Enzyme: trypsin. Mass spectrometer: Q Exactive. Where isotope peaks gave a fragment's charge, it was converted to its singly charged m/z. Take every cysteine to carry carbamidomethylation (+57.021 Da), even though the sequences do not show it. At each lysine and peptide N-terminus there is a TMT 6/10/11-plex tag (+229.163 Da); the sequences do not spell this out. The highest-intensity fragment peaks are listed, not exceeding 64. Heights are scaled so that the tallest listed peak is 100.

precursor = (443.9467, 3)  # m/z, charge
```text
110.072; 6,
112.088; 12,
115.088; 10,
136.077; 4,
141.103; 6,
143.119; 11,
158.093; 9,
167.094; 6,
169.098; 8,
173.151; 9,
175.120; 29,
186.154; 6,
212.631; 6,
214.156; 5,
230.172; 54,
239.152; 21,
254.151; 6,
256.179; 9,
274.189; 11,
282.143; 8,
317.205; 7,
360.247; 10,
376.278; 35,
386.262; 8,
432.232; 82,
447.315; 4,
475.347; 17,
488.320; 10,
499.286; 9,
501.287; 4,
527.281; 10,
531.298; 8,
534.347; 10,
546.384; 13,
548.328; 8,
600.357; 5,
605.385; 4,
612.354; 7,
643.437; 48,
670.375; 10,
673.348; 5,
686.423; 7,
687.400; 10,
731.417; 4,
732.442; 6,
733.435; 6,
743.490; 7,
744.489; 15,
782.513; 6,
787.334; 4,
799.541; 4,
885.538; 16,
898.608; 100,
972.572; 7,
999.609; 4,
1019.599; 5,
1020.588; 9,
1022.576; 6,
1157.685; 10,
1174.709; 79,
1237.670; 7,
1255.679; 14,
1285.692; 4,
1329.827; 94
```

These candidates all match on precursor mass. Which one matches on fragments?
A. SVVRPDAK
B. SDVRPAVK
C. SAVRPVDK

Candidate B.

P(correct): 99%
Identified fragments: 112.09 (imm(R-NH3)); 230.17 (intact tag); 317.21 (b1); 376.28 (y1); 432.23 (b2); 475.35 (y2); 531.30 (b3); 546.38 (y3); 643.44 (y4); 670.38 (b4-NH3); 687.40 (b4); 782.51 (y5-NH3); 799.54 (y5); 898.61 (y6); 1329.83 (prec)